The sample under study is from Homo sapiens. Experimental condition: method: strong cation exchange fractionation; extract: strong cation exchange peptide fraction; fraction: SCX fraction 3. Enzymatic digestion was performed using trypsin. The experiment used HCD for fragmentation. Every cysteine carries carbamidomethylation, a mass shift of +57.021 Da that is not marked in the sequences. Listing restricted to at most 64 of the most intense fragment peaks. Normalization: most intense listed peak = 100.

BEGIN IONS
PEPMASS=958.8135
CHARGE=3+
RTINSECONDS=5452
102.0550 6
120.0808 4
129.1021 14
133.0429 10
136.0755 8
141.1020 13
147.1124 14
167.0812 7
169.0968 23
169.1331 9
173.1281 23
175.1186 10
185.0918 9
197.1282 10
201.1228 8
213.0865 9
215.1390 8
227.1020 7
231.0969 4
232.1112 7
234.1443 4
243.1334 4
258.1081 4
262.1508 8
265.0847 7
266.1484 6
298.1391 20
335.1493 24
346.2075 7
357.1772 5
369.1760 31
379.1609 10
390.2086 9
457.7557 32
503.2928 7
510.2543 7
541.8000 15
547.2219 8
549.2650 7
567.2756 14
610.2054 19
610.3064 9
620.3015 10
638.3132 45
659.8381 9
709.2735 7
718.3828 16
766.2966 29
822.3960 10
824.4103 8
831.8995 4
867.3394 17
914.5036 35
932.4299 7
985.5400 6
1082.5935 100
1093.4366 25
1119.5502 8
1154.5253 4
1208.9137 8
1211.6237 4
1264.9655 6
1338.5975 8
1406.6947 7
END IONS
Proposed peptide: PAEAPTAPSPAQTLENSEPAPVSQLQSR with an M+1 precursor (0.90)
Modifications: none
Elemental formula: C122H197N35O45
Monoisotopic mass: 2872.4203 Da
Matched intensity: 58%
Cleavages seen: 14 of 27
Protein's organism: Homo sapiens
Precursor neutral mass: 2873.419 Da (M+1 peak)
Peak identities:
y1 175.1186
y2 262.1508
y3 390.2086
y4 503.2928
y6 718.3828
y8 914.5036
y8++ 457.7557
y9 985.5400
y10 1082.5935
y10++ 541.8000
b2 169.0968
b3 298.1391
b4 369.1760
b6 567.2756
b7 638.3132
b9 822.3960
b6-H2O 549.2650
b7-H2O 620.3015
a2 141.1020
int. PS-H2O 167.0812
int. PV-CO 169.1331
int. PS 185.0918
int. PV 197.1282
int. TL 215.1390
int. EP 227.1020
int. LE 243.1334
int. PAP 266.1484
int. LEN 357.1772
immonium E 102.0550